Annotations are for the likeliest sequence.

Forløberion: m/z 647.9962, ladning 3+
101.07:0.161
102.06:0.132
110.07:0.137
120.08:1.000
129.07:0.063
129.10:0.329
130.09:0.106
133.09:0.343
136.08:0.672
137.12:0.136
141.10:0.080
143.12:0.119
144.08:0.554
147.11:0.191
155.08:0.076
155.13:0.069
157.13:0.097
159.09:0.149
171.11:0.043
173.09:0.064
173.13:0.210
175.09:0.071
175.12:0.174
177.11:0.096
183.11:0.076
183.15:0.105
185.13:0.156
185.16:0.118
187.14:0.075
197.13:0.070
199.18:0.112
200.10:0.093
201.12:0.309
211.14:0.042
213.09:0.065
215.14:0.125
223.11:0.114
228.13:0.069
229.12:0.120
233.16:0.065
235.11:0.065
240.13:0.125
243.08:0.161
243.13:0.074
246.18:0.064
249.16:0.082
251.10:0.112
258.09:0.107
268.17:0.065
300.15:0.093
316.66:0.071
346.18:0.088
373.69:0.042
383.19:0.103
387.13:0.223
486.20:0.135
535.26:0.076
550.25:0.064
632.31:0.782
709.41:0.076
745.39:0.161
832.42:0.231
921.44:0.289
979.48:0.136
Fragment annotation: 147.11 [y1 +K], 246.18 [y2 +V], 535.26 [y4 +C[Carbamidomethyl]E], 632.31 [y5 +P], 316.66 [y5^2+], 745.39 [y6 +L], 832.42 [y7 +S], 979.48 [y8 +F], 251.10 [b2 +YS], 550.25 [b5 +LAD], 129.10 [y1-H2O], 130.09 [y1-NH3], 346.18 [b3-H2O], 223.11 [a2], 300.15 [LAD internal], 387.13 [PC[Carbamidomethyl]E internal], 486.20 [PC[Carbamidomethyl]EV internal], 101.07 [Q immonium], 102.06 [E immonium], 120.08 [F immonium], 136.08 [Y immonium]
Assignment: YSLADLTAQFSLPC[Carbamidomethyl]EVK (prob. 99%)
Mods: carbamidomethylation on C14 | Backbone bonds with an ion: 9 of 16 | Protein's organism: Homo sapiens | Precursor neutral mass: 1940.967 Da | Order not fixed by the main ion series: Y1-S2, L3-D5, L6-Q9, C14-E15

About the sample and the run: The specimen is from Homo sapiens. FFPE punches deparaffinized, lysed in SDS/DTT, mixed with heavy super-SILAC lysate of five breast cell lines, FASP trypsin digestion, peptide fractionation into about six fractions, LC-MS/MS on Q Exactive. Protease: trypsin. Fragmentation | HCD.